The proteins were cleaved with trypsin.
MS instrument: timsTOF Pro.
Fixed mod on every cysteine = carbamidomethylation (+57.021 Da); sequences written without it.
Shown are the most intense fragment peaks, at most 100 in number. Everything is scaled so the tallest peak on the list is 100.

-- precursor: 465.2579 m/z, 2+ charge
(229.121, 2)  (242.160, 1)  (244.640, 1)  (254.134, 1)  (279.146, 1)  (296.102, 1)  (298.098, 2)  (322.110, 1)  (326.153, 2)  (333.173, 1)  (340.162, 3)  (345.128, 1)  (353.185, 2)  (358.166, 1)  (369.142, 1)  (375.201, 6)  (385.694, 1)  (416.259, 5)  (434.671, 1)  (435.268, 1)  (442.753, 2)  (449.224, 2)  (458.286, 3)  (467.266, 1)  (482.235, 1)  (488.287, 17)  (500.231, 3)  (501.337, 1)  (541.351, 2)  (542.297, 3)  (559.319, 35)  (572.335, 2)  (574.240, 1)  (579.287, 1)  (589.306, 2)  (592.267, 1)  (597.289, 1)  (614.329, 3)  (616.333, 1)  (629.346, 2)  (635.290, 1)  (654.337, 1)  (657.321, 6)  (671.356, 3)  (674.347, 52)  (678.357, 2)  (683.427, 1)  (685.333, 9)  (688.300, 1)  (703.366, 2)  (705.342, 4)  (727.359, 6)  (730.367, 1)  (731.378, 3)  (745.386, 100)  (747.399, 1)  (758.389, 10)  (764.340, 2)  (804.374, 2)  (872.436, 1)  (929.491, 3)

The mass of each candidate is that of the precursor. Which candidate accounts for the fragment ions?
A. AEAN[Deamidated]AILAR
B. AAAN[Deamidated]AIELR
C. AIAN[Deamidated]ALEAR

C, namely AIAN[Deamidated]ALEAR. Matched b and y ions per candidate: 0 for A, 0 for B and 5 for C.

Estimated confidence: 99%
Peak identities:
* 353.185 = b4-H2O
* 358.166 = y3-NH3
* 375.201 = y3
* 488.287 = y4
* 542.297 = y5-NH3
* 559.319 = y5
* 657.321 = y6-NH3
* 674.347 = y6
* 745.386 = y7